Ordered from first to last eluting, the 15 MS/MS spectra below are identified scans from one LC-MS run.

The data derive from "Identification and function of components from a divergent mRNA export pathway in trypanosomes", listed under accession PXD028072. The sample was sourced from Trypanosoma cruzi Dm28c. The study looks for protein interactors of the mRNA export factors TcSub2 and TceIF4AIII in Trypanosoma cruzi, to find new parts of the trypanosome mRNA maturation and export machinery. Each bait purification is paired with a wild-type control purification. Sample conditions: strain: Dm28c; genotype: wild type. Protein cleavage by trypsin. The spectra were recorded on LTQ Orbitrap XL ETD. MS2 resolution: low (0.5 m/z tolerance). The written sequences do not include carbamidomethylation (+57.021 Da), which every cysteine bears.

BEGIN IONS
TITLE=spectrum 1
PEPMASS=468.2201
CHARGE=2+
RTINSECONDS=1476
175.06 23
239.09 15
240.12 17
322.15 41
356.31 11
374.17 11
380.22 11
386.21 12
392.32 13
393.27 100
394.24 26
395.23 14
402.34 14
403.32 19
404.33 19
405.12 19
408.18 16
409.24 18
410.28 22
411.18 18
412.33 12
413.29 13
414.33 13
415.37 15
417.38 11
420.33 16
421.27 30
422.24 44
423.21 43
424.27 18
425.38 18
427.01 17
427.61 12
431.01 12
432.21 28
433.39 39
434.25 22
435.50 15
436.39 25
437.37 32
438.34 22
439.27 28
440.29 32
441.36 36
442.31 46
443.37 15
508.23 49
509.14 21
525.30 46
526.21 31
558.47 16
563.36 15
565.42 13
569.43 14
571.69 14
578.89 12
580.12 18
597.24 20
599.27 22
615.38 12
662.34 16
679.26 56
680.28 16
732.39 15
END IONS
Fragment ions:
  175.06 y1
  239.09 b2-H2O
  240.12 b2-NH3
  322.15 y2
  393.27 y3
  394.24 y3 iso1
  404.33 y7++
  508.23 y4
  509.14 y4 iso1
  597.24 b6-NH3
  679.26 y6
  680.28 y6 iso1
Best candidate: QQGNDAFR - firm
Modifications: none; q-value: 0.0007; Protein match: peptidylprolyl isomerase (TCDM_09867, V5AP12); Protein positions: 338-345

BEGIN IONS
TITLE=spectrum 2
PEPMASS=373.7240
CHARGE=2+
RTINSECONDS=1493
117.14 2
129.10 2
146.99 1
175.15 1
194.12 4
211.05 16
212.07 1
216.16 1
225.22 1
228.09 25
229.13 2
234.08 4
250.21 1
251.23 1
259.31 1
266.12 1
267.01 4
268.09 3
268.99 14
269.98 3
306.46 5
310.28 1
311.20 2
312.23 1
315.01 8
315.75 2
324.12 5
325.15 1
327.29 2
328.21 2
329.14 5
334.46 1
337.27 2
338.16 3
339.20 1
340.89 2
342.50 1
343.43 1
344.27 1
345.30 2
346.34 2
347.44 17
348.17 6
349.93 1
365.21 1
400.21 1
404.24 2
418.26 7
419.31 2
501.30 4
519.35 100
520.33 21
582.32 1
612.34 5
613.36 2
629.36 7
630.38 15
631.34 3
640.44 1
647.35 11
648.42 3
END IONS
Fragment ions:
  211.05 b2-NH3
  228.09 b2
  234.08 y2
  311.20 b3-H2O
  324.12 y6++
  329.14 b3
  418.26 y4
  419.31 y4 iso1
  501.30 y5-H2O
  519.35 y5
  520.33 y5 iso1
  629.36 y6-H2O
  630.38 y6-NH3
  631.34 y6-NH3 iso1
  647.35 y6
  648.42 y6 iso1
Best candidate: VQTALSK - firm
Modifications: none; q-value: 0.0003; Protein match: Uncharacterized protein (TCDM_10537, V5D2Y5); Protein positions: 311-317

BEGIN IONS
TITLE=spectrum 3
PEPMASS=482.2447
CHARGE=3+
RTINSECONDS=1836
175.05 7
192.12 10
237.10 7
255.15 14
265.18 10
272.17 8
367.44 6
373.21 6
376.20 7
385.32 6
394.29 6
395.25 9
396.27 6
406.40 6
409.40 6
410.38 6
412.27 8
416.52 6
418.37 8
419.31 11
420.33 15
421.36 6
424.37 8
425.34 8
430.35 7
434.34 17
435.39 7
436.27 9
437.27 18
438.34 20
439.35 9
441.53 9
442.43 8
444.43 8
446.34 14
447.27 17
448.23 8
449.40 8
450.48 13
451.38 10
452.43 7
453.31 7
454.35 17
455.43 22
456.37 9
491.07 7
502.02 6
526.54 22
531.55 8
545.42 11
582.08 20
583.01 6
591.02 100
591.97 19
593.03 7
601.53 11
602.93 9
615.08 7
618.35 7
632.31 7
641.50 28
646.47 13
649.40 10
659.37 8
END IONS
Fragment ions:
  175.05 y1
  237.10 a2
  265.18 b2
  376.20 b3-H2O
  430.35 y4-H2O
  434.34 y8++
  447.27 b4-H2O
  526.54 y10++
  545.42 y5
  591.02 y11++
  641.50 y12++
  649.40 b6
  659.37 y6
Best candidate: YTEALAHNPSSVR - firm
Modifications: none; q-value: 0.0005; Protein match: J domain-containing protein (TCDM_06728, V5BKH0); Protein positions: 63-75

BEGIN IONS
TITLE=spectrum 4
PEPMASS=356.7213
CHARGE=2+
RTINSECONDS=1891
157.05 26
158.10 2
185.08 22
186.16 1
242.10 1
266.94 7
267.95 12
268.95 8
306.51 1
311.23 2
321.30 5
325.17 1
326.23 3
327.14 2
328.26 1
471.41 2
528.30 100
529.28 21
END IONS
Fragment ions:
  157.05 a2
  185.08 b2
  321.30 y6++
  528.30 y5
  529.28 y5 iso1
Best candidate: AIGLNPK - good
Modifications: none; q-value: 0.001

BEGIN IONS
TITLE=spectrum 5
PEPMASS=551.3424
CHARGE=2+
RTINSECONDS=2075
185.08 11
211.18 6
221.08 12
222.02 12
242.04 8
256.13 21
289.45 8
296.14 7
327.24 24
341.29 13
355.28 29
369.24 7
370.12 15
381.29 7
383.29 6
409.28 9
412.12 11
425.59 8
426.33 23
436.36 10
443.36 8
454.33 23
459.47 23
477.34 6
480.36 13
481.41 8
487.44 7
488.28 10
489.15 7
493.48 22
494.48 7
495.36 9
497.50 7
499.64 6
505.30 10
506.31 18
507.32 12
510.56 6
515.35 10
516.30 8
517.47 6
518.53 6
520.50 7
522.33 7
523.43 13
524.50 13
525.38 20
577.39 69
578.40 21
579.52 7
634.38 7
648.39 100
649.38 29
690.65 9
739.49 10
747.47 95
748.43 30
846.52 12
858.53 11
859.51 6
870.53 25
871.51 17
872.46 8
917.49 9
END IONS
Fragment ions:
  185.08 b2
  256.13 b3
  289.45 y5++
  327.24 a4
  355.28 b4
  381.29 y3
  426.33 a5
  436.36 b5-H2O
  454.33 b5
  459.47 y9++
  480.36 y4
  525.38 b6
  577.39 y5
  578.40 y5 iso1
  648.39 y6
  649.38 y6 iso1
  747.47 y7
  748.43 y7 iso1
  846.52 y8
  858.53 b9
  859.51 b9 iso1
  917.49 y9
Best candidate: LAAVVAPVHPK - firm
Modifications: none; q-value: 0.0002; Protein match: FLA1-binding protein (TCDM_03241, V5B409); Protein positions: 672-682

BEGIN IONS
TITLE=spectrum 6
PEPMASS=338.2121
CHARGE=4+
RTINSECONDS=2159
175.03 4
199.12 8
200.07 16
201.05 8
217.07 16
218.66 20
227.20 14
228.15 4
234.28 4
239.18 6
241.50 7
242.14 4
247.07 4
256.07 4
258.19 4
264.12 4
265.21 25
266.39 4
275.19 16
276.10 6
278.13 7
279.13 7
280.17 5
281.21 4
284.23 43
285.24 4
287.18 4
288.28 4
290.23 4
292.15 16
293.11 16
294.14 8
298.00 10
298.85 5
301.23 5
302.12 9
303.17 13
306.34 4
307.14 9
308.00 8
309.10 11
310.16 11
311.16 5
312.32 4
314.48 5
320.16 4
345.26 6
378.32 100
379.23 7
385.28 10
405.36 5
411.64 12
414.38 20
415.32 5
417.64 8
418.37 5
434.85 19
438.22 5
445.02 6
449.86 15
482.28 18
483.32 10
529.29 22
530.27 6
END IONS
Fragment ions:
  175.03 y1
  303.17 y2
  378.32 y6++
  385.28 b3
  434.85 y7++
  482.28 b4
  529.29 y4
  530.27 y4 iso1
Best candidate: VREPLLLPEKR - firm
Modifications: none; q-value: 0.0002; Protein match: Uncharacterized protein (TCDM_10494, V5B791); Protein positions: 153-163

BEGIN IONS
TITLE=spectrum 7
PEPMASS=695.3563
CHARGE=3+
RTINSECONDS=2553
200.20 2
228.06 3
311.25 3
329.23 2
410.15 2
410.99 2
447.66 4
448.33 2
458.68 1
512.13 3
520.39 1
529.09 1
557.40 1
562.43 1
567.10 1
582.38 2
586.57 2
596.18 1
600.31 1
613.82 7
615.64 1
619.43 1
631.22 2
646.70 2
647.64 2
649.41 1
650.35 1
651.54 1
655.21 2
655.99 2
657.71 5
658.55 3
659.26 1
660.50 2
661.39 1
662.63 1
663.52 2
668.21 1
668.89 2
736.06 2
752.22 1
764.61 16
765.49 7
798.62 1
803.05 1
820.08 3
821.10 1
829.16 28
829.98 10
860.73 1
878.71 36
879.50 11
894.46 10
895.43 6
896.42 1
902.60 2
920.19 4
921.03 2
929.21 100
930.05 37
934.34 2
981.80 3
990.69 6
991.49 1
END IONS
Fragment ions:
  228.06 b2
  311.25 b3-H2O
  410.15 b4-H2O
  447.66 y8++
  736.06 y13++
  764.61 y14++
  829.16 y15++
  878.71 y16++
  894.46 y8
  895.43 y8 iso1
  929.21 y17++
Best candidate: NLTVEGVGYEKPGYETTVK - firm
Modifications: none; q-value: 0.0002

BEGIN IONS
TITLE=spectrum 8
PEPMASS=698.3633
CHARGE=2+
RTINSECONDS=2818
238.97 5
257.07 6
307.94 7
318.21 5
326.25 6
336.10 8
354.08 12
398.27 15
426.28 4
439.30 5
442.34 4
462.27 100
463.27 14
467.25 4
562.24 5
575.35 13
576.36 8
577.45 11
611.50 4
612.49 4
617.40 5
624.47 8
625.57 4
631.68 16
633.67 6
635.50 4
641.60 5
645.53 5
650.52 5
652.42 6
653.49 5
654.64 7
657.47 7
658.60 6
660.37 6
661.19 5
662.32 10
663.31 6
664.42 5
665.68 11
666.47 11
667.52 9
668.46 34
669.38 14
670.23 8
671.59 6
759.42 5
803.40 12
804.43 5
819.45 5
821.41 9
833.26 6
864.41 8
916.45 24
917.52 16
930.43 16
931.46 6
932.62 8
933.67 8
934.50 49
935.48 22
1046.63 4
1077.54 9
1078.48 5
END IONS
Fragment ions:
  462.27 y4
  463.27 y4 iso1
  562.24 b5-H2O
  575.35 y5
  803.40 b7-H2O
  821.41 b7
  916.45 b8-H2O
  934.50 b8
  935.48 b8 iso1
  1046.63 y9
Best candidate: SYVETQLLPAM(ox)K - good
Modifications: oxidation on M11; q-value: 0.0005; Protein match: Acetylornithine deacetylase (TCDM_10814, V5B6I6); Protein positions: 369-380

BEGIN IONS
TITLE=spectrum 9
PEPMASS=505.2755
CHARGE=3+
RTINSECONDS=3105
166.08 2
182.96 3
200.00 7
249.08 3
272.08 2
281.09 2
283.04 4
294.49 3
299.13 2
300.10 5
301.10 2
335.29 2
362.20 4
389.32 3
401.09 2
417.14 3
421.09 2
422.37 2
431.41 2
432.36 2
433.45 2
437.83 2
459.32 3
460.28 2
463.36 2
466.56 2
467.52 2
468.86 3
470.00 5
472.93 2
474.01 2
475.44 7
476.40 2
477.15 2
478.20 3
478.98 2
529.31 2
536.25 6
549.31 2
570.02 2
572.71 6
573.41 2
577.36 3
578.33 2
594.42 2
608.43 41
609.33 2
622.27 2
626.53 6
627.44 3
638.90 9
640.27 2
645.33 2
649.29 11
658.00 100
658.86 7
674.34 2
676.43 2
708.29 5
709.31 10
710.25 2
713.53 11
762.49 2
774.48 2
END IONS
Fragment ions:
  200.00 b2
  299.13 b3
  608.43 y11++
  649.29 y12-H2O++ or y12-NH3++
  658.00 y12++
Best candidate: AQVASVLAEYVAHR - good
Modifications: none; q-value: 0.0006; Protein match: Kinetoplast DNA-associated protein (TCDM_06077, V5BCP2); Protein positions: 151-164

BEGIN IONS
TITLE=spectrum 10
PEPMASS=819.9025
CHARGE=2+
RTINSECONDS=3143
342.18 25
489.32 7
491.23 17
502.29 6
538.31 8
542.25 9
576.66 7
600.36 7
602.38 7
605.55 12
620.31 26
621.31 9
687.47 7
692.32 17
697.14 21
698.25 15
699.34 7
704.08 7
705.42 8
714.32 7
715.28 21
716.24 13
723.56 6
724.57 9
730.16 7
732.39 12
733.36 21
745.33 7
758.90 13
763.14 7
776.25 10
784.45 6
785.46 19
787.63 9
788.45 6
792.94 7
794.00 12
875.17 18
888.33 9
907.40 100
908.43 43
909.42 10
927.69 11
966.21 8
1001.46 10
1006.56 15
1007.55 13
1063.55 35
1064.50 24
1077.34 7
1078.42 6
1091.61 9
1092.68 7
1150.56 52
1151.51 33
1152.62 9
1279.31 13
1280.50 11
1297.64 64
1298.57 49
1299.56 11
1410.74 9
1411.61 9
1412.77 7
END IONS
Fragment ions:
  342.18 b3
  489.32 b4
  491.23 y4
  602.38 y5-H2O
  620.31 y5
  621.31 y5 iso1
  714.32 b7-H2O
  715.28 b7-NH3 or y6-H2O
  732.39 b7
  733.36 y6
  763.14 y14++
  888.33 b9-H2O
  907.40 y8
  908.43 y8 iso1
  1001.46 b10-H2O
  1006.56 y9
  1007.55 y9 iso1
  1063.55 y10
  1064.50 y10 iso1
  1150.56 y11
  1151.51 y11 iso1
  1297.64 y12
  1298.57 y12 iso1
  1410.74 y13
  1411.61 y13 iso1
Best candidate: NNIFSGVSSIENETK - firm
Modifications: none; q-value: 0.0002; Protein match: Coiled-coil and C2 domain-containing protein (C4B63_7g202, A0A2V2VXQ3); Protein positions: 394-408

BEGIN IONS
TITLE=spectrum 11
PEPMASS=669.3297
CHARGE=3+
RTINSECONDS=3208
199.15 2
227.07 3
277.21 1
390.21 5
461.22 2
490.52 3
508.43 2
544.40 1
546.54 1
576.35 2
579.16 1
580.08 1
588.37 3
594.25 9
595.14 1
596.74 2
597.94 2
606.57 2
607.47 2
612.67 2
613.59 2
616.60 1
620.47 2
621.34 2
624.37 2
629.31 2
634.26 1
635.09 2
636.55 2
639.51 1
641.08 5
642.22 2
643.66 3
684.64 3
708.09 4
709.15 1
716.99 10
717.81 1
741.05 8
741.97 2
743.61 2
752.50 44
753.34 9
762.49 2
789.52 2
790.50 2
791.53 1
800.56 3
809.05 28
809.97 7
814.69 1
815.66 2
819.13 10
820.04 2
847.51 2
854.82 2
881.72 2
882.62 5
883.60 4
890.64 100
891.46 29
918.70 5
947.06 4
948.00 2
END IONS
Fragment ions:
  227.07 b2
  390.21 b3
  594.25 y15+++
  716.99 y12++
  752.50 y13++
  809.05 y14++
  890.64 y15++
  947.06 y16++
Best candidate: LLYIAEQNFDNTHWGGK - good
Modifications: none; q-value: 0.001; Protein match: D-alanyl-glycyl endopeptidase-like protein (TCDM_03960, V5DIU8); Protein positions: 232-248

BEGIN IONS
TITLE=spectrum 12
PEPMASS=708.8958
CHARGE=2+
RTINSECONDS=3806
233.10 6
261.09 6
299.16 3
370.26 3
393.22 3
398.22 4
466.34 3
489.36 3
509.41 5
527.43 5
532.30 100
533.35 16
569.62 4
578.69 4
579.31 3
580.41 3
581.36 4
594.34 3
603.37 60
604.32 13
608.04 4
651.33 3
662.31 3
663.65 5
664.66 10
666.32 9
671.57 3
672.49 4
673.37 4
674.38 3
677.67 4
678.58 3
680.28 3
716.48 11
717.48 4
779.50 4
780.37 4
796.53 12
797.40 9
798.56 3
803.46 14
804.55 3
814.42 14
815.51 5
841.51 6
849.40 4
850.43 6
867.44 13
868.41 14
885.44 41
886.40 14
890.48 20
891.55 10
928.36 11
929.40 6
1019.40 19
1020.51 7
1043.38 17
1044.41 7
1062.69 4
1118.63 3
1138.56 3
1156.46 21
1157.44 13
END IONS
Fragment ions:
  299.16 b3
  370.26 a4
  398.22 b4
  532.30 y4
  533.35 y4 iso1
  603.37 y5
  604.32 y5 iso1
  716.48 y6
  717.48 y6 iso1
  796.53 b8-H2O
  803.46 y7
  804.55 y7 iso1
  814.42 b8
  815.51 b8 iso1
  867.44 b9-H2O
  868.41 b9-NH3
  885.44 b9
  886.40 b9 iso1
  890.48 y8
  891.55 y8 iso1
  1019.40 y9
  1020.51 y9 iso1
  1118.63 y10
Best candidate: ALNVESSLAPLFR - firm
Modifications: none; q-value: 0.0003; Protein match: Uncharacterized protein (TCDM_08151, V5ASY8); Protein positions: 97-109

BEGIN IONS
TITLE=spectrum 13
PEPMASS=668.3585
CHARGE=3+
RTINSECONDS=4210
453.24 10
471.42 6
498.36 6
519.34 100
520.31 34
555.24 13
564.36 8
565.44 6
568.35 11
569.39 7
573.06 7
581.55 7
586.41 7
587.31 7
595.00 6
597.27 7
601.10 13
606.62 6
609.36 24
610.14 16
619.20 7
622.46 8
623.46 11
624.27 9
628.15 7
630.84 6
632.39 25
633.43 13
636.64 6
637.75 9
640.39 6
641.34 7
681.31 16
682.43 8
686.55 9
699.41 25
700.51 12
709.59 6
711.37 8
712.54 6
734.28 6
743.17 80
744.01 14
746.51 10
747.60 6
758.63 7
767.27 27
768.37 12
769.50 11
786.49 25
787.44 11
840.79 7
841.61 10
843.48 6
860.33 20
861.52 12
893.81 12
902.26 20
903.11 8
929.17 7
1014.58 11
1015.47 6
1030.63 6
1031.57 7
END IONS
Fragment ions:
  453.24 b5-H2O
  471.42 b5
  519.34 y4
  520.31 y4 iso1
  568.35 b6-H2O
  586.41 b6
  609.36 y10++
  632.39 y5
  633.43 y5 iso1
  686.55 b13++
  699.41 b7
  700.51 b7 iso1
  709.59 y12++
  743.17 b14++
  746.51 y6
  747.60 y6 iso1
  767.27 y13++
  786.49 b8
  787.44 b8 iso1
  843.48 y7-NH3
  902.26 y16++
  929.17 b17++
  1030.63 b10
Best candidate: SINGVDISPFINNLPFQK - firm
Modifications: none; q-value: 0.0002; Protein match: Mitochondrial RNA binding complex 1 subunit (TCDM_03925, V5BHU4); Protein positions: 352-369

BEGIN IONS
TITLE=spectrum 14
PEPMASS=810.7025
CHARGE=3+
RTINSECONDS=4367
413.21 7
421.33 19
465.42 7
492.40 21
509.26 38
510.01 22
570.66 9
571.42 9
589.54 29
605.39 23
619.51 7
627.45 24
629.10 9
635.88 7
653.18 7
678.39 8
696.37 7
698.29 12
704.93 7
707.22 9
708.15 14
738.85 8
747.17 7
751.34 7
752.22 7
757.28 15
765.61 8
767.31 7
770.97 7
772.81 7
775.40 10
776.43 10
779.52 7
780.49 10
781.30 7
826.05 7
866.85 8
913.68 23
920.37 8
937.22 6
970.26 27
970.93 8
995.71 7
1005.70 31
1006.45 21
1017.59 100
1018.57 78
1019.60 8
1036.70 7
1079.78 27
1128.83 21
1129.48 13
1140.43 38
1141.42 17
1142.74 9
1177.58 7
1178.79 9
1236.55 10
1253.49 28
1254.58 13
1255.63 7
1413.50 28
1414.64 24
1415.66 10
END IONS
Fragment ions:
  421.33 y3
  492.40 y4
  509.26 y8++
  570.66 b9++
  589.54 y9++
  605.39 y5
  627.45 b10++
  698.29 b11-H2O++
  707.22 b11++
  913.68 b14++
  920.37 y7
  970.26 b15++
  1005.70 b16++
  1017.59 y8
  1018.57 y8 iso1
  1128.83 b18++
  1140.43 b9
  1141.42 b9 iso1
  1177.58 y9
  1253.49 b10
  1254.58 b10 iso1
  1413.50 b11
  1414.64 b11 iso1
Best candidate: VFIM(ox)DNCEDLCPEWLAFVR - good
Modifications: oxidation on M4; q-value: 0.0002

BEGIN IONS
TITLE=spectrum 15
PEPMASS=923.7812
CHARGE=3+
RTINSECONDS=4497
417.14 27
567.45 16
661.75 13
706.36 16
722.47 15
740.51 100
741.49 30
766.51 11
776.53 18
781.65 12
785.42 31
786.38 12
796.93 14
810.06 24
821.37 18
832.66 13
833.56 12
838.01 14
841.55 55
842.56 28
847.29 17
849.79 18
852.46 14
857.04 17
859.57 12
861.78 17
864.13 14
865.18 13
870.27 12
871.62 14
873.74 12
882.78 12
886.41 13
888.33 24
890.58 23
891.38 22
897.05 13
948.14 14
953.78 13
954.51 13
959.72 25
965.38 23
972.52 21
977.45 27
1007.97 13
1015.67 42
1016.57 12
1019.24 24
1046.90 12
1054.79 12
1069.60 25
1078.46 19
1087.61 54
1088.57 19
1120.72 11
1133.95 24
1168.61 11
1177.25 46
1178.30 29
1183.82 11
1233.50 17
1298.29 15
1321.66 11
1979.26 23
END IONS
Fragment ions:
  417.14 y3
  722.47 y12++ or y6-H2O
  740.51 y6
  741.49 y6 iso1
  776.53 b14-H2O++
  785.42 b14++
  841.55 y7
  842.56 y7 iso1
  847.29 b8-NH3
  890.58 b16-H2O++
  897.05 y15++
  953.78 y16++
  954.51 y8-H2O
  965.38 b17++
  972.52 y8
  977.45 b9
  1015.67 b18++
  1019.24 y17++
  1054.79 y18++
  1069.60 y9-H2O
  1078.46 b10
  1087.61 y9
  1088.57 y9 iso1
  1120.72 b20++
  1177.25 b21++
  1298.29 b23++
Best candidate: ASQNTCAMLTTFNEIDMTPLIEIR - good
Modifications: only the fixed ones; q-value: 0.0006; Protein match: dihydrolipoyllysine-residue succinyltransferase (TCDM_06392, V5DCU5); Protein positions: 68-91